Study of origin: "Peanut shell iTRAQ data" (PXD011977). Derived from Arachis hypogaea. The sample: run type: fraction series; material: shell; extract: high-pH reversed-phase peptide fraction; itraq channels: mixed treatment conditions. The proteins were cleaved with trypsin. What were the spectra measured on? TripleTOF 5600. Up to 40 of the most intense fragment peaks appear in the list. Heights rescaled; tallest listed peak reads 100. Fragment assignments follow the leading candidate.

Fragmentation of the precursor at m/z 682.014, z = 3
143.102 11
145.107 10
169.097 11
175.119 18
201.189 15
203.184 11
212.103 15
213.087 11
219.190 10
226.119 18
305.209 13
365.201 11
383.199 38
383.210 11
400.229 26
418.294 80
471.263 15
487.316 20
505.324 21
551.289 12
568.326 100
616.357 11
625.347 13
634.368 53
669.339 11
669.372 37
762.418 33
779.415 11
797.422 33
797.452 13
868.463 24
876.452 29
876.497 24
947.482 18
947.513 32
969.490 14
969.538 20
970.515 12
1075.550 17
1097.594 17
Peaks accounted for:
169.097  int(PA)
175.119  y1
226.119  int(PQ)
305.209  whole tag
383.199  y3-NH3
400.229  y3
418.294  b1
471.263  y4
487.316  b2-H2O
505.324  b2
551.289  y5-NH3
568.326  y5
616.357  b3-H2O
634.368  b3
669.372  y6
762.418  b4
779.415  y7-H2O
797.422  y7
868.463  y8
947.513  b6
1075.550  b7
Top candidate: (itraq8)-LSEQNAQTAQTPAPQR
P(correct): 0.99
Mods: an iTRAQ 8-plex tag on the N-terminus | Elemental formula: C78[13C]7H142N27[15N]O30 | Calculated monoisotopic mass: 2043.0652 Da | Intensity explained: 69% | Cleavages seen: 13 of 15 | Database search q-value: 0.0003 | Precursor neutral mass: 2043.020 Da | Residues whose order the peaks leave open: N5-A6, P14-Q15